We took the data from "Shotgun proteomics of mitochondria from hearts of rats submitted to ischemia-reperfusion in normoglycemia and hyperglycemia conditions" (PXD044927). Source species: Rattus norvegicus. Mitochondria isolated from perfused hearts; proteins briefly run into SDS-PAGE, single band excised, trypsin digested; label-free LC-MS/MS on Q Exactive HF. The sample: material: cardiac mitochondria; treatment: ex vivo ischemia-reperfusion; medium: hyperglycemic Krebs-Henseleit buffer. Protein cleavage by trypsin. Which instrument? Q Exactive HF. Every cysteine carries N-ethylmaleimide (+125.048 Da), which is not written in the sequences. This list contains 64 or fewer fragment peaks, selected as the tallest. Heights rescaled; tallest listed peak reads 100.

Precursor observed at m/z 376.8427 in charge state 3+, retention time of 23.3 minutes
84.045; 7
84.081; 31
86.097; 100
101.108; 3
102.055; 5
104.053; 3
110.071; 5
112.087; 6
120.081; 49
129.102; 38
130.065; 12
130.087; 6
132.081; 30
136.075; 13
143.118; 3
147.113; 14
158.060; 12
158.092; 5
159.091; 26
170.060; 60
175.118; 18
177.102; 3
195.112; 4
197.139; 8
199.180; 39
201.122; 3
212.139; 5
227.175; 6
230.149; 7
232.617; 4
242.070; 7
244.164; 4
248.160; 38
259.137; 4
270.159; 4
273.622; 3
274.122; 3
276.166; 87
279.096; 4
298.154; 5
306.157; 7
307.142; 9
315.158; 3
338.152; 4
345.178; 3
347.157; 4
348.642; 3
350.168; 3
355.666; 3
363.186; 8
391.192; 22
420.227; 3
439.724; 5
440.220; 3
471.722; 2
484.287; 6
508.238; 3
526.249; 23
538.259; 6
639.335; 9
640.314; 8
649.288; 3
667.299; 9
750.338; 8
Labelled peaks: 84.05: imm. E-H2O, 84.08: imm. K-NH3, 101.11: imm. K, 102.06: imm. E, 104.05: imm. M, 112.09: imm. R-NH3, 120.08: imm. F, 158.09: b2++, 159.09: imm. W, 175.12: y1+, 259.14: y2-NH3+, 276.17: y2+, 298.15: b2-NH3+, 391.19: y3+, 471.72: y7++, 538.26: y4+, 649.29: y5-H2O+, 667.30: y5+, 750.34: y6-CH4SO+
Rank 1: WKM(ox)EFDTR
Probability correct: 99%
Modifications: oxidation on M3; Molecular formula: C50H73N13O15S; Calculated mass: 1127.5070 Da; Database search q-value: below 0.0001; Protein: NADH dehydrogenase [ubiquinone] iron-sulfur protein 4, mitochondrial (Ndufs4, Q5XIF3); Protein positions: 97-104; Species: Rattus norvegicus; Observed mass: 1127.506 Da; Order not shown by the fragments: none